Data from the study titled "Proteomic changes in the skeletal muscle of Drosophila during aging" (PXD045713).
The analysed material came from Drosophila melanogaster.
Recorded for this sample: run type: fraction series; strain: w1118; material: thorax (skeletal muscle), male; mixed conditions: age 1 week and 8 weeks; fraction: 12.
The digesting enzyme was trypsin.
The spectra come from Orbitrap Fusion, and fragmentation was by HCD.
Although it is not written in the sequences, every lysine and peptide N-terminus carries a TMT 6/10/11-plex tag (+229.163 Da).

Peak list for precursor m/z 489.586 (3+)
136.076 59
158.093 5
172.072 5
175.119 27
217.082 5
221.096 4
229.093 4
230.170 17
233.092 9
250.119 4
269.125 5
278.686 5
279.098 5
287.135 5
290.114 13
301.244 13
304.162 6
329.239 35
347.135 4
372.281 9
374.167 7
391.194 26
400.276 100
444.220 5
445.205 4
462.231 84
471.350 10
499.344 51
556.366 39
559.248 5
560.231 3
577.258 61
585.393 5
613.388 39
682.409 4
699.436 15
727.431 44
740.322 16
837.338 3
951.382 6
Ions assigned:
175.119: y(1) +R
304.162: y(2) +E
391.194: y(3) +S
462.231: y(4) +A
577.258: y(5) +D
740.322: y(6) +Y
329.239: b(1) +V
400.276: b(2) +A
499.344: b(3) +V
556.366: b(4) +G
613.388: b(5) +G
727.431: b(6) +N
158.093: y(1)-NH3
287.135: y(2)-NH3
374.167: y(3)-NH3
444.220: y(4)-H2O
445.205: y(4)-NH3
559.248: y(5)-H2O
560.231: y(5)-NH3
837.338: y(7)-NH3
951.382: y(9)-NH3
301.244: a(1)
372.281: a(2)
471.350: a(3)
585.393: a(5)
699.436: a(6)
172.072: internal GN
217.082: internal SE
229.093: internal GGN
279.098: internal YD
136.076: Imm-Y
230.170: whole tag
Shortlist:
1. VAVGGNYDASER - 0.99
Modified residues: only the fixed ones | Elemental formula: C59[13C]4H100N17[15N]O22 | Theoretical neutral mass: 1465.7364 Da | Cleavages seen: 11 of 11 | Neutral mass: 1465.736 Da | Order taken from the database: none